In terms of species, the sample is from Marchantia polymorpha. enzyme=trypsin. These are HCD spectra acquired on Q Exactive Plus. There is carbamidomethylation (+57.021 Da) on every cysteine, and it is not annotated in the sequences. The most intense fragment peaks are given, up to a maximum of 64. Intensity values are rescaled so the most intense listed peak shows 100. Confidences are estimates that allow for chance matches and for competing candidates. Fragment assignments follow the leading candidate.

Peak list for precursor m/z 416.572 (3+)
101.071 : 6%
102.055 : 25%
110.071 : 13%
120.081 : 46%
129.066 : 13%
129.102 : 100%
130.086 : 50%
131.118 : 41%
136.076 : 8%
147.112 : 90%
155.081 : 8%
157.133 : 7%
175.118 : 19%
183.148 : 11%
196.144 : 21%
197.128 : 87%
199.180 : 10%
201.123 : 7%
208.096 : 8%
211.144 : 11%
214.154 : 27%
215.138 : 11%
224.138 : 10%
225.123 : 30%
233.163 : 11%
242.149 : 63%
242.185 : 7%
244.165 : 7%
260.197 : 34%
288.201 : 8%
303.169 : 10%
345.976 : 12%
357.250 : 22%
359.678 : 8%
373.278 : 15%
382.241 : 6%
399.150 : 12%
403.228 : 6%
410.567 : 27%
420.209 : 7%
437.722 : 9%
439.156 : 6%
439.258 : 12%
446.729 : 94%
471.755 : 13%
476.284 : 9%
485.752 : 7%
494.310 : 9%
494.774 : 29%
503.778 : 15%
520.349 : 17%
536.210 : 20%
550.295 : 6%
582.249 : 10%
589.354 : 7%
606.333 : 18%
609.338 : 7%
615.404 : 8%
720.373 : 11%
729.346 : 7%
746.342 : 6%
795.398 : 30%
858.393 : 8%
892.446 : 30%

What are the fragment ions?
a1 at 101.07; imm(E) at 102.06; imm(F) at 120.08; y1-H2O at 129.10; y1-NH3 at 130.09; y1 at 147.11; a2 at 214.15; b2-H2O at 224.14; b2-NH3 at 225.12; b2 at 242.15; y2-H2O at 242.19; y2 at 260.20; y3 at 373.28; y6^2 at 382.24; p-H2O^3 at 410.57; y7^2 at 439.26; b8-H2O^2 at 485.75; y8-H2O^2 at 494.77; y8^2 at 503.78; y4 at 520.35; b5-H2O at 582.25; b7-NH3 at 858.39

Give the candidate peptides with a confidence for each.
QLENDKFILK
Estimated confidence: near certain, 99%

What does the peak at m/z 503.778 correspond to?
m/z 503.778 is assigned as y8^2, that is, the last 8 residues (ENDKFILK), charge 2+.

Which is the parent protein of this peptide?
Vacuolar membrane protease (AXG93_3911s1620, A0A176W360), residues 754 to 763; the same sequence is also encoded elsewhere (other genes: 1).

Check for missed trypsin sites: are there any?
1, namely after K6.

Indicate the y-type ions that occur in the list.
y1, y2, y3, y4, y6, y7 and y8.